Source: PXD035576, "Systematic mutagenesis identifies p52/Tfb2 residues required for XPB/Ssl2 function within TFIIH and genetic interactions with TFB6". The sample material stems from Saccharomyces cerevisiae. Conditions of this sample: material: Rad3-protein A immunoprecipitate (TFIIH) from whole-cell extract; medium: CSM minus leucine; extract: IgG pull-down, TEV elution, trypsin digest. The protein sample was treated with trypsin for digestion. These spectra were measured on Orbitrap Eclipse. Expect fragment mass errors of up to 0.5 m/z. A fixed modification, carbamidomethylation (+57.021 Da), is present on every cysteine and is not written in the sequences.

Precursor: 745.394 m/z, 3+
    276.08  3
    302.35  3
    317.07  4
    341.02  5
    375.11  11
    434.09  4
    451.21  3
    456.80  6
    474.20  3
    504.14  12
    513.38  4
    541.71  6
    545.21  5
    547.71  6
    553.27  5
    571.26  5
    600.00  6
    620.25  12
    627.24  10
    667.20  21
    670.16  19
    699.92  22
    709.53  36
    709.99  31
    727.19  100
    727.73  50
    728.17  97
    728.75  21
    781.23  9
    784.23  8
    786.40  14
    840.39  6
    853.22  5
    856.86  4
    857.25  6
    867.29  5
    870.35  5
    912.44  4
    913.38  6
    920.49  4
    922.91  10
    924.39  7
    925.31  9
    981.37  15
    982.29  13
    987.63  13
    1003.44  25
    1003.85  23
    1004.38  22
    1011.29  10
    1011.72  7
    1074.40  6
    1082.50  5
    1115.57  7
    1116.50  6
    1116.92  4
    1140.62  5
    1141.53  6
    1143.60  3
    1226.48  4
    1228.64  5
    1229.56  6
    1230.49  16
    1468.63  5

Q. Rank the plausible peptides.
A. DIPQDVILFVIGGVTYEEAR (99%)

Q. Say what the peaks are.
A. 375.11: y3 | 504.14: y4 | 667.20: y5 | 867.29: y7 | 434.09: y7++ | 924.39: y8 | 981.37: y9 | 547.71: y10++ | 727.19: y13++ | 1003.44: y18++ | 781.23: b7 | 1140.62: b10 | 627.24: b11++ | 856.86: b16-H2O++

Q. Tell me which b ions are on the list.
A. b7, b10 and b11.

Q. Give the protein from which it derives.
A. Vacuolar protein sorting-associated protein 45 (VPS45, P38932), residues 522 to 541.